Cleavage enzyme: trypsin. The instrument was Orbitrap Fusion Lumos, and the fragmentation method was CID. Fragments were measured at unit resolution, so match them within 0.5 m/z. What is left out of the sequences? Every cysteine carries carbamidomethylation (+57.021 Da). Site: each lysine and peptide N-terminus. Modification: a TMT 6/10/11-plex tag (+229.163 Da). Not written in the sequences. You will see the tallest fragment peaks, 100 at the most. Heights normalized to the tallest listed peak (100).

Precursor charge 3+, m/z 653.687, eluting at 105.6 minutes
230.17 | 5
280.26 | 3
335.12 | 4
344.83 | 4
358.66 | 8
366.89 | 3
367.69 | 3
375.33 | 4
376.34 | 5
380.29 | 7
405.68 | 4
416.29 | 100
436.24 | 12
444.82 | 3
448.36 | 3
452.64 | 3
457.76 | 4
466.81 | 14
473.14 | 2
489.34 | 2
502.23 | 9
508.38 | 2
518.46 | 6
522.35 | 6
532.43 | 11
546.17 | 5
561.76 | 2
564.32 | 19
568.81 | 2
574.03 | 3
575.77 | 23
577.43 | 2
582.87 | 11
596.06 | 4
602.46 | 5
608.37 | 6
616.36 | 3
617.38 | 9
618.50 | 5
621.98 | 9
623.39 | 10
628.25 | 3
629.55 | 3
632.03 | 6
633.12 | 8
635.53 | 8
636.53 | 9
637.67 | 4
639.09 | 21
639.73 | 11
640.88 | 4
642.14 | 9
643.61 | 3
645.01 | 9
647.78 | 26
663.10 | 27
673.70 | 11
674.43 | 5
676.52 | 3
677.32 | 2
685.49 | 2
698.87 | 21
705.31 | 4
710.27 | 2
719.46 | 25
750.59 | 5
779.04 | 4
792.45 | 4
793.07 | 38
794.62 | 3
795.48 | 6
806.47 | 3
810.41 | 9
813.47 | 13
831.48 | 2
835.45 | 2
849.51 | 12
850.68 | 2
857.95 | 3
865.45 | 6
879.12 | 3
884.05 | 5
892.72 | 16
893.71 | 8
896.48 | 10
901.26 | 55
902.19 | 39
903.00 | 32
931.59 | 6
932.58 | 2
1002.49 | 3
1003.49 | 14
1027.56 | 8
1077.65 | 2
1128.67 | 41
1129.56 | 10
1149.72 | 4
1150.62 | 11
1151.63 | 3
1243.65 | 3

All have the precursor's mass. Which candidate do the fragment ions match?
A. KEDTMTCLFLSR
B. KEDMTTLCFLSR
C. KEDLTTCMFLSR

A: KEDTMTCLFLSR. How many b and y ions match? 23 for A, 19 for B and 18 for C.

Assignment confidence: 99%
Fragment ions: b2 2+ 358.66, y3 375.33, b3 2+ 416.29, b4 2+ 466.81, y4 522.35, b5 2+ 532.43, b6 2+ 582.87, y5-H2O 617.38, y5 635.53, precursor-H2O 3+ 647.78, b7 2+ 663.10, b8 2+ 719.46, b9 2+ 793.07, y6 795.48, b3-H2O 813.47, b3 831.48, b10 2+ 849.51, y7 896.48, y8 1027.56, y9 1128.67, y9 isotope 1129.56, y10 1243.65